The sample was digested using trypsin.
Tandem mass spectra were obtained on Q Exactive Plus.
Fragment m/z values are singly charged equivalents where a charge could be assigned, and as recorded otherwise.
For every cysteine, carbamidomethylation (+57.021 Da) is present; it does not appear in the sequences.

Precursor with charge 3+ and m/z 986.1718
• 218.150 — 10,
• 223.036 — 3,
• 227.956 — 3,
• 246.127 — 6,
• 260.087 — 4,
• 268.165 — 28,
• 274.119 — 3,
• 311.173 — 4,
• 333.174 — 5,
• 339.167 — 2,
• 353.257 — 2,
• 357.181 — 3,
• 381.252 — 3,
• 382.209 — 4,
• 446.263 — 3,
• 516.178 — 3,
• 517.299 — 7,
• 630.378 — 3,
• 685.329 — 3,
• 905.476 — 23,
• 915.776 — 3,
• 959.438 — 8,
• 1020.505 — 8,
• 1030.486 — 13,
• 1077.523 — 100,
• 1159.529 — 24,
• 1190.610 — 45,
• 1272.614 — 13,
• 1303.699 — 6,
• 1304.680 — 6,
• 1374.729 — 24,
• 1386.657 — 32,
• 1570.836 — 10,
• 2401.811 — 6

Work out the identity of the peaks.
- 218.150: y2
- 333.174: y3
- 446.263: y4
- 517.299: y5
- 630.378: y6
- 905.476: y9
- 1020.505: y10
- 1077.523: y11
- 1190.610: y12
- 1303.699: y13
- 1374.729: y14
- 1570.836: y16
- 959.438: b9
- 1030.486: b10
- 1159.529: b11
- 1272.614: b12
- 1386.657: b13
- 260.087: internal DGS
- 268.165: internal PVA
- 311.173: internal NPV
- 381.252: internal PVAI
- 382.209: internal NPVA

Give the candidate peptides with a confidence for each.
MAGEKEAELAEINPVAILGDGSMLALDAK (confidence 99%)

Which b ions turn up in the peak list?
b9, b10, b11, b12 and b13.

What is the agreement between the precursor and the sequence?
The error is +0.1 ppm relative to the theoretical m/z of 986.1717.